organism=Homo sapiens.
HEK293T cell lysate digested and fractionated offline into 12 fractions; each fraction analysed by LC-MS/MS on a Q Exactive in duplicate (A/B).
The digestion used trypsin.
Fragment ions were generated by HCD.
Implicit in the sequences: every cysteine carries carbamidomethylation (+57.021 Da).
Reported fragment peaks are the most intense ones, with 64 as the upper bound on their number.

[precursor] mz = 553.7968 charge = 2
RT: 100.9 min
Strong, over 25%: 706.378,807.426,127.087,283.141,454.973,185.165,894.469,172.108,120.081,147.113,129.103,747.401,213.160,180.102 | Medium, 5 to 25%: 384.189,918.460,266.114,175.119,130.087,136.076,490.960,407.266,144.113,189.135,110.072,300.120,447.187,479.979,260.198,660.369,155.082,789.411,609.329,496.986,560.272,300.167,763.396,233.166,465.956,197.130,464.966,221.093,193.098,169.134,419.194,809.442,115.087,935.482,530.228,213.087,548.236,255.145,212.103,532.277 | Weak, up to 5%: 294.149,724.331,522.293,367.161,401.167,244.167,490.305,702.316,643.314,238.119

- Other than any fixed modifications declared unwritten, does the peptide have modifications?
  Yes, carbamylation on the N-terminus.

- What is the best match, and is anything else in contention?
  (+43.01)-KQTPSDFLK
Posterior probability: 99%
Alternatives: none found

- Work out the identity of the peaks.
  120.081,F immonium
129.103,y1-H2O
130.087,y1-NH3
144.113,a1
147.113,y1
172.108,b1
260.198,y2
283.141,b2-NH3
300.120,int. PSD
300.167,b2
384.189,b3-NH3
401.167,int. TPSD
407.266,y3
447.187,int. PSDF
522.293,y4
560.272,int. PSDFL
609.329,y5
706.378,y6
789.411,y7-H2O
807.426,y7
918.460,y8-NH3
935.482,y8